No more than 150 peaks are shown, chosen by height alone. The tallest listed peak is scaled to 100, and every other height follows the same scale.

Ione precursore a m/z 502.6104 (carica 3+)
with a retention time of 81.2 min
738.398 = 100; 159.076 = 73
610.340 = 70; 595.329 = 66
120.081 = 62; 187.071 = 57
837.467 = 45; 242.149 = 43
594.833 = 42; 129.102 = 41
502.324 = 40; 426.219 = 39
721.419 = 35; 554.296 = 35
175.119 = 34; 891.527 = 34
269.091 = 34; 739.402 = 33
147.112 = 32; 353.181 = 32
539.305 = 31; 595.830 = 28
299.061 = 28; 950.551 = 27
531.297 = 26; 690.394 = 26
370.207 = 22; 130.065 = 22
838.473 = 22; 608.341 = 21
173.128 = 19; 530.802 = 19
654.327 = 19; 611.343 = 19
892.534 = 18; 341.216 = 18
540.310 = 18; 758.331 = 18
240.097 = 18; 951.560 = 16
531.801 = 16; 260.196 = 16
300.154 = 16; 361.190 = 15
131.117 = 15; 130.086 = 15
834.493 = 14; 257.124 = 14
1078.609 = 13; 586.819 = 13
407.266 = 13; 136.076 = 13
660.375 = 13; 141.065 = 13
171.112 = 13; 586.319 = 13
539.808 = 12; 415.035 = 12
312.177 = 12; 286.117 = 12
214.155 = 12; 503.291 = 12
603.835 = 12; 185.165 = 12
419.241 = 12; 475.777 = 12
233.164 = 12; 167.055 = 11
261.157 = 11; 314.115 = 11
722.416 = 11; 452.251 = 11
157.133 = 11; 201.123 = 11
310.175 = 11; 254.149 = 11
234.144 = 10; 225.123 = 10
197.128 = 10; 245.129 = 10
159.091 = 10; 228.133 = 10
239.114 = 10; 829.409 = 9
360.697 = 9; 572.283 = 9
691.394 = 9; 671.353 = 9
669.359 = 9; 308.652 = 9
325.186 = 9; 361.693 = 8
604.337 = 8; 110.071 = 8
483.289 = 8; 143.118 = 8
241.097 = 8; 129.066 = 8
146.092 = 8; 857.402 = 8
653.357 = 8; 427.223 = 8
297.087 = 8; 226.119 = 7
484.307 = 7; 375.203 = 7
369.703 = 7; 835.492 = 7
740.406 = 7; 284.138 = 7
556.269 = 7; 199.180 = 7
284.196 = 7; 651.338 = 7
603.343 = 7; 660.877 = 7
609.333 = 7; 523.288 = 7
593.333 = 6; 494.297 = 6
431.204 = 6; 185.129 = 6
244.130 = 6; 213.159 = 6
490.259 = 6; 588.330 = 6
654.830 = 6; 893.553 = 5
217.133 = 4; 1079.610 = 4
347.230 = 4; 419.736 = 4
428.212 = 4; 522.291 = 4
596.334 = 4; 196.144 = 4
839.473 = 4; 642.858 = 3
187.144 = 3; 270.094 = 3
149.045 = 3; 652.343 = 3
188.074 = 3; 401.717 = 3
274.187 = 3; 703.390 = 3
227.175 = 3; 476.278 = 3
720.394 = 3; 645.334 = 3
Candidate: DALQQLVQAINHR
Probability correct: 99%
PTMs: none; Theoretical neutral mass: 1504.8110 Da; Precursor mass error: -1.1 ppm; Share of listed intensity explained: 42%; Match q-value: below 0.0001; Residues the ladder does not order: D1-A2
Peak annotations: 110.071 (H immonium) | 159.076 (a2) | 175.119 (y1) | 187.071 (b2) | 188.074 (b2 M+1) | 300.154 (b3) | 312.177 (y2) | 341.216 (int(QLV)) | 361.190 (y6-NH3^2) | 361.693 (y6-NH3^2 M+1) | 369.703 (y6^2) | 370.207 (int(LQQ)) | 419.241 (y7^2) | 426.219 (y3) | 427.223 (y3 M+1) | 428.212 (b4) | 475.777 (y8^2) | 476.278 (y8^2 M+1) | 483.289 (int(LQQL)) | 531.297 (y9-NH3^2) | 531.801 (y9-NH3^2 M+1) | 539.305 (y4) | 540.310 (y4 M+1) | 556.269 (b5) | 595.329 (y10-NH3^2) | 595.830 (y10-NH3^2 M+1) | 596.334 (y10-NH3^2 M+2) | 603.835 (y10^2) | 604.337 (y10^2 M+1) | 610.340 (y5) | 611.343 (y5 M+1) | 651.338 (b6-H2O) | 652.343 (b6-H2O M+1) | 660.375 (y11^2) | 660.877 (y11^2 M+1) | 669.359 (b6) | 738.398 (y6) | 739.402 (y6 M+1) | 740.406 (y6 M+2) | 837.467 (y7) | 838.473 (y7 M+1) | 839.473 (y7 M+2) | 950.551 (y8) | 951.560 (y8 M+1) | 1078.609 (y9) | 1079.610 (y9 M+1)

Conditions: Sample: Nasonia vitripennis. Proteins were subjected to digestion with trypsin. Measurements were performed with Q Exactive HF as the instrument.